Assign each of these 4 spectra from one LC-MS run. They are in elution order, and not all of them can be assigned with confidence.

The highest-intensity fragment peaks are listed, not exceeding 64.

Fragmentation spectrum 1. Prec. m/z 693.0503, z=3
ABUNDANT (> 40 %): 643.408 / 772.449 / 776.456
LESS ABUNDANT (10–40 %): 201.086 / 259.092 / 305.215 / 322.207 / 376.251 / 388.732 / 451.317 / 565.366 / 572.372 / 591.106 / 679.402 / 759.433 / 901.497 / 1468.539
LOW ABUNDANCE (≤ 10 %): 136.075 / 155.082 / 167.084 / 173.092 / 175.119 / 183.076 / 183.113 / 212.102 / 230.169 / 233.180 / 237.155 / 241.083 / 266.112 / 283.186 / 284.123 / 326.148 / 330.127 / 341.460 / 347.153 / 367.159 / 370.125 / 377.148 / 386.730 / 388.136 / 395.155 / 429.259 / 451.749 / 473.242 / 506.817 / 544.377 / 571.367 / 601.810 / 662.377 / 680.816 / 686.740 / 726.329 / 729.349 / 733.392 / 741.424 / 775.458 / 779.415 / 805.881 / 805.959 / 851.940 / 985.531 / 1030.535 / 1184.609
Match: (+304.21)-APVAEEEATVPNNK(+304.21)
Est. probability: 99%
Fragment ions: 776.456 [y4], 772.449 [b5], 643.408 [b4], 572.372 [b3], 376.251 [b1], 901.497 [b6], 388.732 [y4(2+)], 259.092 [internal EE], 679.402 [y3], 201.086 [internal AE], 451.317 [y1], 759.433 [y4-NH3], 565.366 [y2], 305.215 [tag ion], 544.377 [a3], 1184.609 [b9-H2O], 155.082 [internal AT-H2O], 662.377 [y3-NH3], 330.127 [internal AEE], 1030.535 [b7], 183.076 [internal AE-H2O], 388.136 [internal EEE], 173.092 [internal AT], 212.102 [internal PN], 241.083 [internal EE-H2O], 370.125 [internal EEE-H2O], 283.186 [y2(2+)], 326.148 [internal PNN]

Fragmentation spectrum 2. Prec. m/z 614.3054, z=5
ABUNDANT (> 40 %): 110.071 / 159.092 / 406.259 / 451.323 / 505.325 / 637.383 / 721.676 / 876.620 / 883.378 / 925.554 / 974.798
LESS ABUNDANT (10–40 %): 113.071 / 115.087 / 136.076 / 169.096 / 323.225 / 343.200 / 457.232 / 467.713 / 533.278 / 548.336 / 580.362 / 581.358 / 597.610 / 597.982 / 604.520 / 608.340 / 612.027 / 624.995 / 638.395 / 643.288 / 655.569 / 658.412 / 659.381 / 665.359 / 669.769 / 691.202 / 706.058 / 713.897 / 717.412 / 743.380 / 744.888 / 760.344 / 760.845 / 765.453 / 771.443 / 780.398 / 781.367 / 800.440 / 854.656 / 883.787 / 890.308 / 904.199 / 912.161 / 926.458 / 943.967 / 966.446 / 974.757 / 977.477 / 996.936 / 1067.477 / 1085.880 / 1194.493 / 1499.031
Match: (+304.21)-TVC(+57.02)DWETGHEPFN(+0.98)DPALRGEK(+304.21)
Est. probability: 70%
Other contenders: (+304.21)-TVC(+57.02)DWETGHEPFNDPALRGEK(+304.21) with an M+1 precursor, 15%; something unlisted, 15%
Fragment ions, taking the likeliest candidate: 637.383 [y3], 451.323 [y1], 159.092 [imm W], 110.071 [imm H], 406.259 [b1], 505.325 [b2], 780.398 [b4], 580.362 [y2], 665.359 [b3], 760.845 [b10(2+) M+1], 760.344 [b10(2+)]

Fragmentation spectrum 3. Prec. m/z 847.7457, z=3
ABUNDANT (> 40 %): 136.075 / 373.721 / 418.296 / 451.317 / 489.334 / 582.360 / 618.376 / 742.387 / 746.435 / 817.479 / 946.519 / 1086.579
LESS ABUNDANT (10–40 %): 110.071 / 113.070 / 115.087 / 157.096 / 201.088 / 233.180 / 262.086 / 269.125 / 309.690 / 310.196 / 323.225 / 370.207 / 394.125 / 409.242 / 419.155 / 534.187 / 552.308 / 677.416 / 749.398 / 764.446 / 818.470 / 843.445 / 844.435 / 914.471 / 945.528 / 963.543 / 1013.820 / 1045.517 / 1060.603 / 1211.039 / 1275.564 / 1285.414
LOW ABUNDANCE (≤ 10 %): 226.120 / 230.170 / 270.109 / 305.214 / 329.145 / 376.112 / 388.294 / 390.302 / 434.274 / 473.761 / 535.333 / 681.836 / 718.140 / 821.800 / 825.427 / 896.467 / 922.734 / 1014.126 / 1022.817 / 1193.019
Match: (+304.21)-LAEQAER(+0.98)YDDMATC(+57.02)MK(+304.21)
Est. probability: 99%
Fragment ions: 746.435 [b4], 451.317 [y1], 618.376 [b3], 946.519 [b6], 136.075 [imm Y], 418.296 [b1], 489.334 [b2], 582.360 [y2], 1086.579 [b7-NH3], 817.479 [b5], 742.387 [y3], 843.445 [y4], 914.471 [y5], 201.088 [internal AE], 394.125 [internal YDD], 419.155 [internal DMAT], 1045.517 [y6], 1275.564 [y8], 262.086 [internal TC(+57.02)], 552.308 [b7(2+)], 825.427 [y4-H2O], 329.145 [internal AEQ], 305.214 [tag ion], 390.302 [a1], 896.467 [y5-H2O]

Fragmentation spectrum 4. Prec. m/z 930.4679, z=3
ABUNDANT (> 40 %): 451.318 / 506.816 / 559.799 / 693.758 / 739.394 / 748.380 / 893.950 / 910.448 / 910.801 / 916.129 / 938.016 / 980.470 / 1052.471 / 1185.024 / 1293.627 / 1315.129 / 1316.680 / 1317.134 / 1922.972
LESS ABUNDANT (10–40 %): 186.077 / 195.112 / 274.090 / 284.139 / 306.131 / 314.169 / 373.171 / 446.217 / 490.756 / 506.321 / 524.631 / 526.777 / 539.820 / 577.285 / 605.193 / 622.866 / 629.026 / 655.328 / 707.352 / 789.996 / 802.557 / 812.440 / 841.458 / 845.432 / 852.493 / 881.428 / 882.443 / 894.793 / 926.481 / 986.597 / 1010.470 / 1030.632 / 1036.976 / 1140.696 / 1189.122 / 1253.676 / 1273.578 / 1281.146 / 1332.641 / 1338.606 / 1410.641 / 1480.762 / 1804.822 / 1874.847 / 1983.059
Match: not identified

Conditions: The biological source of the sample is Homo sapiens. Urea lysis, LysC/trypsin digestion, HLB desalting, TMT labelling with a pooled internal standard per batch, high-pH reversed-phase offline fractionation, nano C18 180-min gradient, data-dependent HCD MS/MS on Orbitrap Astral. The sample: run type: fraction series; material: spinal cord tissue; extract: high-pH reversed-phase peptide fraction; fraction: 55. Digest: trypsin. How were the spectra acquired? On Orbitrap Astral, using HCD.